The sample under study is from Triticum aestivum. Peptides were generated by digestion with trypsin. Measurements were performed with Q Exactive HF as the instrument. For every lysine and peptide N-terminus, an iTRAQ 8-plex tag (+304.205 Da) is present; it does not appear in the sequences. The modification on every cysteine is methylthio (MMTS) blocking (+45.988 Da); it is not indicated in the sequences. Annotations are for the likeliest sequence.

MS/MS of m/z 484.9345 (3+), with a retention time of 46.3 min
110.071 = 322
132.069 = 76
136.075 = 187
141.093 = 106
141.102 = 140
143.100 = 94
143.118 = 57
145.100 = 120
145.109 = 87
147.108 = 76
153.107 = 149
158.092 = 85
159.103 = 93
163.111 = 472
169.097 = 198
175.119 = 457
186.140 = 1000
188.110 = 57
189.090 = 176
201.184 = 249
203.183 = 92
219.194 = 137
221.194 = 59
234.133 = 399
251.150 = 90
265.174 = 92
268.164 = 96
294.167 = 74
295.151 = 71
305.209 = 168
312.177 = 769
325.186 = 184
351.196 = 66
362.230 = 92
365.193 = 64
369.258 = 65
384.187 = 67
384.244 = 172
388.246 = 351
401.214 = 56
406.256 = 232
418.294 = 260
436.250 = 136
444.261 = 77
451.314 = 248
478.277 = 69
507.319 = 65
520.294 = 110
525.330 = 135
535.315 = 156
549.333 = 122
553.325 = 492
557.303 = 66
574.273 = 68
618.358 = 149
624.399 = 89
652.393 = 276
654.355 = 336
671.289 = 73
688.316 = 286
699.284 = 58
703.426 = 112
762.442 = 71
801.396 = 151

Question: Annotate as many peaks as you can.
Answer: {"175.12": "y(1) +R", "312.18": "y(2) +H", "574.27": "y(4) +FD", "688.32": "y(5) +N", "801.40": "y(6) +I", "406.26": "b(1) +T", "553.33": "b(2) +F", "652.39": "b(3) +V", "158.09": "y(1)-NH3", "294.17": "y(2)-H2O", "295.15": "y(2)-NH3", "671.29": "y(5)-NH3", "535.32": "b(2)-H2O", "525.33": "a(2)", "624.40": "a(3)", "110.07": "imm. H", "305.21": "cleaved tag"}

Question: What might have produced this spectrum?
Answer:
* TFVINFDHR (confidence 0.99)
Likely also present: ILDGPPGVPER [z=3] - y(3) 401.21, y(5) 557.30, y(6) 654.36, b(4) 703.43